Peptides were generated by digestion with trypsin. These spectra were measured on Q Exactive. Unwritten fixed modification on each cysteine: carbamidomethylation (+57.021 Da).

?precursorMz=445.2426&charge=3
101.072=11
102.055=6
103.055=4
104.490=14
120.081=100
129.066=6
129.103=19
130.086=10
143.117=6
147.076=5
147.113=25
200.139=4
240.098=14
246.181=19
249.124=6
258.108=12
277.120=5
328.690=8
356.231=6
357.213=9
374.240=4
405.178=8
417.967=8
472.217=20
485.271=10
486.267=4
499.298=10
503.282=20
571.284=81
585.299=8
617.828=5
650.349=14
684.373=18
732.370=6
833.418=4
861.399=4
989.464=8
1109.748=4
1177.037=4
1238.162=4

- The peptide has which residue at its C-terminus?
  The residue is lysine (K).

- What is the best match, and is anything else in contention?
  VAREDLFEQVK
Assignment confidence: 99%

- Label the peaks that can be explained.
  101.072: Q immonium
102.055: E immonium
120.081: F immonium
129.103: y1-H2O
130.086: y1-NH3
143.117: a2
147.113: y1
240.098: int EQ-H2O
246.181: y2
249.124: int FE-CO
258.108: int EQ
277.120: int FE
356.231: y3-H2O
357.213: y3-NH3
374.240: y3
405.178: int FEQ
472.217: int ARED
485.271: y4-H2O
503.282: y4
571.284: b5
585.299: b10-H2O++
617.828: y10++
650.349: y5
684.373: b6

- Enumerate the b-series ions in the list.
  b5 and b6.

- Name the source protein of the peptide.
  5-methyltetrahydropteroyltriglutamate--homocysteine methyltransferase (metE, Q7WKM7), residues 138 to 148.

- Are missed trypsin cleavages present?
  1, after R3.

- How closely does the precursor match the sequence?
  A theoretical m/z of 445.2419 puts the error at +1.7 ppm.